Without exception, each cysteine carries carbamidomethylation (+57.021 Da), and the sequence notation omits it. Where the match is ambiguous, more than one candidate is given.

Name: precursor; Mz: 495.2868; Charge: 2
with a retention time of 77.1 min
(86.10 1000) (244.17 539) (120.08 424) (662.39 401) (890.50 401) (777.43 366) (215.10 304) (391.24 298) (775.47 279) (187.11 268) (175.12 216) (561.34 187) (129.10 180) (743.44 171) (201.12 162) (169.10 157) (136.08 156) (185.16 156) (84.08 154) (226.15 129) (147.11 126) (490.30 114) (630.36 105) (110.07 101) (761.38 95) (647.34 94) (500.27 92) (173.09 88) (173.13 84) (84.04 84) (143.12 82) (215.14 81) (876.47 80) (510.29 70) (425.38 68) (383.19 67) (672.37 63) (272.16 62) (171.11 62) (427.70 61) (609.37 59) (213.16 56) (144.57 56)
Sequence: VDLTAVFPK, very strong
Modifications: none
Calculated mass: 988.5593 Da
Error: -0.3 ppm
Matched intensity: 68%
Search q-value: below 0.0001
Source protein: Chorein N-terminal domain-containing protein (TGME49_291180, S8F0C5)
Observed mass: 988.559 Da
Residues whose order the peaks leave open: none
Fragment assignments:
(86.10 1000)(Imm-L/I) (244.17 539)(y2) (120.08 424)(Imm-F) (662.39 401)(y6) (890.50 401)(y8) (777.43 366)(?) (215.10 304)(b2) (391.24 298)(y3) (775.47 279)(y7) (187.11 268)(a2) (175.12 216)(?) (561.34 187)(y5) (129.10 180)(y1-H2O) (743.44 171)(?) (201.12 162)(?) (169.10 157)(?) (136.08 156)(?) (185.16 156)(?) (84.08 154)(Imm-K-NH3) (226.15 129)(y2-H2O) (147.11 126)(y1) (490.30 114)(y4) (630.36 105)(?) (110.07 101)(?) (761.38 95)(?) (647.34 94)(?) (500.27 92)(b5) (173.09 88)(internal TA) (173.13 84)(?) (84.04 84)(?) (143.12 82)(internal AV-CO) (215.14 81)(internal LT) (876.47 80)(?) (510.29 70)(?) (425.38 68)(?) (383.19 67)(?) (672.37 63)(?) (272.16 62)(internal TAV) (171.11 62)(internal AV) (427.70 61)(?) (609.37 59)(?) (213.16 56)(?) (144.57 56)(?)

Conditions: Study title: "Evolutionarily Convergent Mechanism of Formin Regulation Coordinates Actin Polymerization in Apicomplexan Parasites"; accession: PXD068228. The sample derives from Toxoplasma gondii ME49. Sample conditions: strain: ME49; extract: in-gel tryptic digest. Proteolysis: trypsin. Tandem mass spectra were obtained on Orbitrap Eclipse.